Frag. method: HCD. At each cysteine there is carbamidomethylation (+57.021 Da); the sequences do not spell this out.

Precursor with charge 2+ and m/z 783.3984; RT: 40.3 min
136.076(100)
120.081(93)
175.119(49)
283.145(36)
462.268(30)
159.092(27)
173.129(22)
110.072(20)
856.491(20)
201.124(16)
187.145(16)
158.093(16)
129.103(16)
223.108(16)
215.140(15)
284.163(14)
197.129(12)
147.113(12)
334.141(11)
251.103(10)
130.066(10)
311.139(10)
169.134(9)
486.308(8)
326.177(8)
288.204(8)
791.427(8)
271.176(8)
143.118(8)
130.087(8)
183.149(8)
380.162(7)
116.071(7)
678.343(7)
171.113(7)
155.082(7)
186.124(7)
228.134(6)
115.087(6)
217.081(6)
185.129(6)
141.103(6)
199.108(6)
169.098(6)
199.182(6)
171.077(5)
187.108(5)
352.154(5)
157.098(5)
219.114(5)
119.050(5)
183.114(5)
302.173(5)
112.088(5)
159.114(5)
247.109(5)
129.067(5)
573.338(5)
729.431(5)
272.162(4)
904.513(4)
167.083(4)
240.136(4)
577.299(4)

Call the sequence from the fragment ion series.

In neutral form, the 2+ precursor at m/z 783.3984 has a mass of 1564.782 Da.

Series: y; read from: C-terminus; start: water plus a proton (19.018):
y1 175.119: +156.101 = R
y2 288.204: +113.085 = L/I
y4 462.268: +174.064 = maybe S + S
y5 577.299: +115.031 = D
y6 678.343: +101.044 = T
y7 791.427: +113.084 = L/I
y8 904.513: +113.086 = L/I
Intact peptide (MH+) less the final y ion: 661.28 = residues left unassigned

From these steps alone: [661.28 Da]LLTD[174.064 Da]LR. L = Leu or Ile.

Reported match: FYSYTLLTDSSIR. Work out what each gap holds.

FYSYT weighs 661.275, for the gap of 661.28.
SS weighs 174.064, for the gap of 174.064.
The peptide's calculated mass is 1564.777 Da.

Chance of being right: 99%
Peak assignments: 112.088: Imm-R-NH3, 120.081: Imm-F, 136.076: Imm-Y, 158.093: y1-NH3, 173.129: internal SI-CO, 175.119: y1, 183.114: internal SI-H2O, 187.145: internal TL-CO, 197.129: internal TL-H2O, 201.124: internal SI, 215.140: internal TL, 217.081: internal TD, 223.108: internal YS-CO, 251.103: internal YS, 271.176: y2-NH3, 283.145: a2, 288.204: y2, 311.139: b2, 334.141: internal SYT-H2O, 352.154: internal SYT, 380.162: b3-H2O, 462.268: y4, 577.299: y5, 678.343: y6, 791.427: y7, 904.513: y8